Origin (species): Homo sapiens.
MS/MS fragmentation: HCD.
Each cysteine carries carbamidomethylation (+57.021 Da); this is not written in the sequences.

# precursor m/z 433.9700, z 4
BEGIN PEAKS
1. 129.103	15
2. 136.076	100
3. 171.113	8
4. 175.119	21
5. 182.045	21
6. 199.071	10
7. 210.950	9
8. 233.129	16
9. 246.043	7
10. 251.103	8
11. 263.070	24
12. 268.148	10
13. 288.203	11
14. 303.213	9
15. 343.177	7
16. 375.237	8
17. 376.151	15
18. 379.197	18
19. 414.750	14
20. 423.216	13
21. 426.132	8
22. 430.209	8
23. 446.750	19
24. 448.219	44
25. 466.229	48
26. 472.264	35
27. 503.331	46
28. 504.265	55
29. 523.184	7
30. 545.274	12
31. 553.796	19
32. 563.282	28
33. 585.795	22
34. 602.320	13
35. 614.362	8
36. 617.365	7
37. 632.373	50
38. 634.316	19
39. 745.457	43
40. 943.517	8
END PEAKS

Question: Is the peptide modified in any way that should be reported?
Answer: Yes, it is modified: oxidation on M8.

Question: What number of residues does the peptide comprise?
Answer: It contains 14 residues.

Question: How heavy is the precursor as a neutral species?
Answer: First m/z − 1.00728, then × 4: 1731.851 Da.

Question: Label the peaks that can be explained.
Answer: 303.213 -> y2 +RK, 503.331 -> y4 +SI, 632.373 -> y5 +E, 745.457 -> y6 +L, 446.750 -> y7++ +M(ox), 504.265 -> y8++ +D, 585.795 -> y9++ +Y, 634.316 -> y10++ +P, 423.216 -> y10+++, 379.197 -> b3 +KSY, 466.229 -> b4 +S, 563.282 -> b5 +P, 129.103 -> y1-H2O, 614.362 -> y5-H2O, 414.750 -> y7-CH4SO++, 943.517 -> y8-CH4SO, 472.264 -> y8-CH4SO++, 553.796 -> y9-CH4SO++, 602.320 -> y10-CH4SO++, 448.219 -> b4-H2O, 545.274 -> b5-H2O, 251.103 -> int SY, 263.070 -> int DM(ox), 376.151 -> int PYD, 426.132 -> int YDM(ox), 523.184 -> int PYDM(ox), 136.076 -> imm(Y)

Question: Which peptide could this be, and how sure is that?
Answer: KSYSPYDM(ox)LESIRK, 99%

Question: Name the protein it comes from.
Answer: Annexin A2 (ANXA2, P07355), residues 233 to 246; number of other genes with the same peptide: 1.